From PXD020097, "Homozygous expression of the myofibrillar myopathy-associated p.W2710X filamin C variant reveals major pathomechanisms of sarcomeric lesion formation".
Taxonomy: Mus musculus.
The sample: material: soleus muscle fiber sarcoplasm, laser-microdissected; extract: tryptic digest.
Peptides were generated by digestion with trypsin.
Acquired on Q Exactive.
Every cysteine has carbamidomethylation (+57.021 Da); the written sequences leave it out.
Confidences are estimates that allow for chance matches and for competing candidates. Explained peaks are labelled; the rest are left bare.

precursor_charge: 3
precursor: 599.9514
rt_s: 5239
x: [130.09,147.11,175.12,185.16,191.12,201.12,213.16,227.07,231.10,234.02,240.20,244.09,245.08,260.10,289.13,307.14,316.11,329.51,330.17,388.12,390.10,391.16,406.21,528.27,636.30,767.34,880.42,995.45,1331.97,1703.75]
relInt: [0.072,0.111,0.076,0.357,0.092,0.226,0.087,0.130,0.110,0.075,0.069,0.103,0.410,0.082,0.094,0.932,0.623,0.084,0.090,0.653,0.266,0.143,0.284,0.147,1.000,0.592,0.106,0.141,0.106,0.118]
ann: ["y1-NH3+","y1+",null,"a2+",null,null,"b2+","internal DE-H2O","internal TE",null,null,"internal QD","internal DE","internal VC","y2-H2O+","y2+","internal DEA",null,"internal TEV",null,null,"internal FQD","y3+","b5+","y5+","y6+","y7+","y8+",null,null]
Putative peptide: LVDEAFQDLMTEVCK, probability 99%
Mods: only the fixed ones
Theoretical neutral mass: 1796.8325 Da
Error: -0.1 ppm
Matched intensity: 76%
Backbone bonds with an ion: 9 of 14
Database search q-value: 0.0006
Protein: Myomesin-1 (Myom1, Q62234)
Position in protein: 1425-1439
Species: Mus musculus
Measured neutral mass: 1796.832 Da